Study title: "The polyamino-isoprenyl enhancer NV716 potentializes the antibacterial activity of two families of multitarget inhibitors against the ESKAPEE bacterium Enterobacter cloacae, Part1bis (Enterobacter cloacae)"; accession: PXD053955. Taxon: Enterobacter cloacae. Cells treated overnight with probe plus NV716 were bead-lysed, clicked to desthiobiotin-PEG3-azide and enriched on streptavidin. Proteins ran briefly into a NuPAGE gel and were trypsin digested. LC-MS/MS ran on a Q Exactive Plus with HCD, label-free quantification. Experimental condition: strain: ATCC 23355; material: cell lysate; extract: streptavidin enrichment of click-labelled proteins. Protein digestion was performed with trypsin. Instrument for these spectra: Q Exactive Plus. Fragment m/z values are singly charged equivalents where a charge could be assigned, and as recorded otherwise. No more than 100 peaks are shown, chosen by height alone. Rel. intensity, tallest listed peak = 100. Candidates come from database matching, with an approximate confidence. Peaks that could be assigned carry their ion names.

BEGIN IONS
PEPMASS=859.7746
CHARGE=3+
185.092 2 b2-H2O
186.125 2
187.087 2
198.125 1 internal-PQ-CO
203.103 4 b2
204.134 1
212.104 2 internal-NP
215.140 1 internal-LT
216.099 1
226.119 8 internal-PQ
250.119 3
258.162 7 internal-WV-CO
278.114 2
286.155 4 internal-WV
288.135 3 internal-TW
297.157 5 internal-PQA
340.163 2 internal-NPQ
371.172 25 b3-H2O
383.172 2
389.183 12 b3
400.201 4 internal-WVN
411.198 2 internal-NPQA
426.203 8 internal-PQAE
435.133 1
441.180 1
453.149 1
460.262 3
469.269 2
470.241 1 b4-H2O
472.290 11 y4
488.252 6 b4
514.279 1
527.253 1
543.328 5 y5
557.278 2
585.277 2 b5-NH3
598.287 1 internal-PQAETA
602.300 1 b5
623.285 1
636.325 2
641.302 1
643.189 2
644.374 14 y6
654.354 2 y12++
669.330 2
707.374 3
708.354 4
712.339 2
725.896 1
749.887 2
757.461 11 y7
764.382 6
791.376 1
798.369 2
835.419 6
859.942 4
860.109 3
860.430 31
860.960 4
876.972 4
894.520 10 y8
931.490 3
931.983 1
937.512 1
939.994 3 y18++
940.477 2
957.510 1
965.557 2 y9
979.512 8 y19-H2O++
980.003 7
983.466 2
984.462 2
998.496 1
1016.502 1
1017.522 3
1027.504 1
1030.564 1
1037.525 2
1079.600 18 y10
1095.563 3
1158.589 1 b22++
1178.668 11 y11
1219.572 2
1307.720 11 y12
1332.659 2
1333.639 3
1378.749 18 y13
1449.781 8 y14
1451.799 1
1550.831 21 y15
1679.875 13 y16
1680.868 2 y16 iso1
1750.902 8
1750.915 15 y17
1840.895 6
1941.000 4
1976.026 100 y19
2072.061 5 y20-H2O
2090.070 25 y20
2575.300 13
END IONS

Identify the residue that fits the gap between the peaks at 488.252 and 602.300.
Gap 114.048: asparagine (N), residue mass 114.043.

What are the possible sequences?
TTWVNPQAETAAEVNAHLTAPLSR, 99%

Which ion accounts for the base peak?
The peak at m/z 1976.026 is assigned to y19, which represents the last 19 residues (PQAETAAEVNAHLTAPLSR), charge 1+.

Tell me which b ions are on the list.
b2, b3, b4, b5 and b22.

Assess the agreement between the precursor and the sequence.
+1.4 ppm, based on a calculated m/z of 859.7734.